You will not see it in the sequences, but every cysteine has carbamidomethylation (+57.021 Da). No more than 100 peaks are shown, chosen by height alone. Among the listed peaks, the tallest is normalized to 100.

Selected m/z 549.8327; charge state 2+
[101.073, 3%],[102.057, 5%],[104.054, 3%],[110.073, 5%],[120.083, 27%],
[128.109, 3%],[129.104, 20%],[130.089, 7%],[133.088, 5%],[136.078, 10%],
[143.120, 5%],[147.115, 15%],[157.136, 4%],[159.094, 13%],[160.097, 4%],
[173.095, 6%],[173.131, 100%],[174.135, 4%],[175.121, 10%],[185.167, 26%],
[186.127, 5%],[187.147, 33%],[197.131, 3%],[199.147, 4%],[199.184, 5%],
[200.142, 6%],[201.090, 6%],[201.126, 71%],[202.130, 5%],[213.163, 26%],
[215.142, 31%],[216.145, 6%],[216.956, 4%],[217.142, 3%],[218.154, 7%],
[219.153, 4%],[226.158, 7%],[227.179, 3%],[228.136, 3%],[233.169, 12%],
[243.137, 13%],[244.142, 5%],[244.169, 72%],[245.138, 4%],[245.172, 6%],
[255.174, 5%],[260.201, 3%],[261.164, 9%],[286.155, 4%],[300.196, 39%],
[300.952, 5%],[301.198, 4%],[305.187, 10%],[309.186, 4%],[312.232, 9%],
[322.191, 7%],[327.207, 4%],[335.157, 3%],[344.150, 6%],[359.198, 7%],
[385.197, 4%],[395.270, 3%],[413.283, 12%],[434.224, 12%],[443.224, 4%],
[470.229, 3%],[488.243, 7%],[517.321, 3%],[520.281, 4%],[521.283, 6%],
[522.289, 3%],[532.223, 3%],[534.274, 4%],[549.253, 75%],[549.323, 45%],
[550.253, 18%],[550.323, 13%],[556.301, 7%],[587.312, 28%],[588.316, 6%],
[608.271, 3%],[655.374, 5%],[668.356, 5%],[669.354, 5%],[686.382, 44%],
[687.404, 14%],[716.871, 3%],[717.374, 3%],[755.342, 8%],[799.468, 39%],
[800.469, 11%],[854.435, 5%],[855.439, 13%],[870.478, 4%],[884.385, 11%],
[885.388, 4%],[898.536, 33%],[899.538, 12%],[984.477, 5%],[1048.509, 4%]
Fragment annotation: imm. E = 102.057, y1-H2O = 129.104, y1-NH3 = 130.089, y1 = 147.115, a2 = 173.131, a2+i = 174.135, IV-CO internal = 185.167, VV internal = 199.147, b2 = 201.126, b2+i = 202.130, IV internal = 213.163, y2-H2O = 226.158, y2 = 244.169, y2+i = 245.172, b3 = 300.196, b3+i = 301.198, VLV internal = 312.232, VED internal = 344.150, y3 = 359.198, b4-H2O = 395.270, b4 = 413.283, y4-H2O = 470.229, y4 = 488.243, y5 = 587.312, y5+i = 588.316, y6-NH3 = 669.354, y6 = 686.382, y7 = 799.468, y7+i = 800.469, y8 = 898.536, y8+i = 899.538
Rank 1: SIVLVVEDPK - secure, 99%
Modifications: none; Explained intensity: 52%; Bond coverage: 8 of 9; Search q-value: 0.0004; Protein: Recombination protein RecR (recR, A0AAW8R5T0); Residues: 80-89; Protein's organism: Carnobacterium divergens; Observed mass: 1097.651 Da

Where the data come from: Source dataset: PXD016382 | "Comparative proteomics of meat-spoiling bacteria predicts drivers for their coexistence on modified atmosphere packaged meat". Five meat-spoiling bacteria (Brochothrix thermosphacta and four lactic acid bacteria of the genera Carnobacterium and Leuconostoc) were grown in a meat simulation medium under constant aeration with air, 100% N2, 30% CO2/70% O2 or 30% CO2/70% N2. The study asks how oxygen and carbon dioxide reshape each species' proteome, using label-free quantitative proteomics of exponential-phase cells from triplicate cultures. Sample conditions: material: bacterial cells; medium: meat simulation medium; time: exponential growth phase. Enzyme used for proteolysis: trypsin. Precursors were fragmented using HCD; instrument: Q Exactive HF-X.